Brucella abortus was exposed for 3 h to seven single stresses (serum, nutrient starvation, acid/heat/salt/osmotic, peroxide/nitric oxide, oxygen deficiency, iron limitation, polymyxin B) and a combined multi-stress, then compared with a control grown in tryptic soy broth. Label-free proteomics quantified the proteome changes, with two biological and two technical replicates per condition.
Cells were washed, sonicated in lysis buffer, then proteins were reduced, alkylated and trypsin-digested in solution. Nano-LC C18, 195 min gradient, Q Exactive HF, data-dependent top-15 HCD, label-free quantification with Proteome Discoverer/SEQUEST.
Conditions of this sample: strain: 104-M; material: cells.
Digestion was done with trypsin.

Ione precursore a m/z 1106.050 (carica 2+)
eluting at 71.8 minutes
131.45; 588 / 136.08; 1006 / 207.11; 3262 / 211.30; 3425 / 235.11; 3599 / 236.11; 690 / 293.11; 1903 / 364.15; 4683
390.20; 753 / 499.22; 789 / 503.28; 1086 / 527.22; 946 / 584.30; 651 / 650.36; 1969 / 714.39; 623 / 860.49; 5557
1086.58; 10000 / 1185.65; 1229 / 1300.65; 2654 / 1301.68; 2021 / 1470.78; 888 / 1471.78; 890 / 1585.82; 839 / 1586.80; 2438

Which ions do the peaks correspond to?
Y immonium	136.08
a2	207.11
b2	235.11
b2 isotope	236.11
internal-YE	293.11
b3	364.15
y3	390.20
a4	499.22
y4	503.28
b4	527.22
internal-PEPLF	584.30
y5	650.36
y7	860.49
y9	1086.58
y10	1185.65
y11	1300.65
y13	1470.78
y13 isotope	1471.78
y14	1585.82

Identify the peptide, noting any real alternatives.
AYEYVDGLDVPEPLFLNEK 99%

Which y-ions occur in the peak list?
y3, y4, y5, y7, y9, y10, y11, y13 and y14.

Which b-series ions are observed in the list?
b2, b3 and b4.

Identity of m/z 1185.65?
The signal at m/z 1185.65 is annotated y10: the last 10 residues (VPEPLFLNEK), charge 1+.

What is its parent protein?
(S)-ureidoglycine aminohydrolase (BruAb1_0372, Q57F14), residues 143 to 161.